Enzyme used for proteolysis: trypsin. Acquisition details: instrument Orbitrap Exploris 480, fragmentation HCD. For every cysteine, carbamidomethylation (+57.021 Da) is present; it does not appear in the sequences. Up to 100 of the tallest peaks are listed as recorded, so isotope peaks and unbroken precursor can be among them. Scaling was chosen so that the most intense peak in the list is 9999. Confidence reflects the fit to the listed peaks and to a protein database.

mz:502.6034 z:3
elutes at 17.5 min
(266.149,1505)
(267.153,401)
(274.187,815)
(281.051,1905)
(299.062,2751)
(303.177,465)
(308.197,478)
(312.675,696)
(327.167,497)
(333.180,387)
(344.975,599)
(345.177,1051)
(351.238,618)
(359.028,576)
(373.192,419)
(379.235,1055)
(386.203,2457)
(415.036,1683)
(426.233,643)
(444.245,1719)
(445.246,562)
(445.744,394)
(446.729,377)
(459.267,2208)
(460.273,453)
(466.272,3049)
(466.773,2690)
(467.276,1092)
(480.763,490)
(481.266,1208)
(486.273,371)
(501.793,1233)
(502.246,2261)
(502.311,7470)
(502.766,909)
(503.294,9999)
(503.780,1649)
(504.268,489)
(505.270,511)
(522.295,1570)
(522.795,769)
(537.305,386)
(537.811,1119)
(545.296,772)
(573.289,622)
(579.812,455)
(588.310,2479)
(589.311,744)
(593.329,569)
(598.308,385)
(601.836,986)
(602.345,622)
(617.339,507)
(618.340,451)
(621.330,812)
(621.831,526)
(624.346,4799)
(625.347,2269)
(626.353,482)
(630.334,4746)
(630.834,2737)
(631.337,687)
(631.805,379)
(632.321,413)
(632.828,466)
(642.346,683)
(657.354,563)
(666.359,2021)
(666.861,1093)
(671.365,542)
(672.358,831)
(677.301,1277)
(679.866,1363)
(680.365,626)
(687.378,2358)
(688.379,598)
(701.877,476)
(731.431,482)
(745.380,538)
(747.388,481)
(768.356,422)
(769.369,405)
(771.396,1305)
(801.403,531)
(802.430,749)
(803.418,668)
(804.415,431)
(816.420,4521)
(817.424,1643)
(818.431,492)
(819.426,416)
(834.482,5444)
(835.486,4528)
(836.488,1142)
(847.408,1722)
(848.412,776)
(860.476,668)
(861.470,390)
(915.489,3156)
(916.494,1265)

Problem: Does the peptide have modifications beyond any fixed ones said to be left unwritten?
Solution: No, nothing to report.

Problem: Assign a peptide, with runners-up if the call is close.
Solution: FVTDKVEVEGQVR
How sure: 0.99

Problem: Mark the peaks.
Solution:
274.187: y2
327.167: int(TDK-H2O)
345.177: int(TDK)
444.245: int(VTDK)
445.246: int(VTDK) iso1
459.267: y4
460.273: y4 iso1
522.295: y9^2
522.795: y9^2 iso1
579.812: y10^2
588.310: y5
589.311: y5 iso1
621.330: y11-H2O^2
621.831: y11-H2O^2 iso1
630.334: y11^2
630.834: y11^2 iso1
631.337: y11^2 iso2
679.866: y12^2
680.365: y12^2 iso1
687.378: y6
688.379: y6 iso1
816.420: y7
817.424: y7 iso1
818.431: y7 iso2
915.489: y8
916.494: y8 iso1

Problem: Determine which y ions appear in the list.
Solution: y2, y4, y5, y6, y7, y8, y9, y10, y11 and y12.

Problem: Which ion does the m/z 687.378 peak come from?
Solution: The ion y6 accounts for m/z 687.378: the last 6 residues (VEGQVR), charge 1+.

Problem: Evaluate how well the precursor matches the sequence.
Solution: Taking 502.6035 as the calculated m/z, the error equals -0.1 ppm.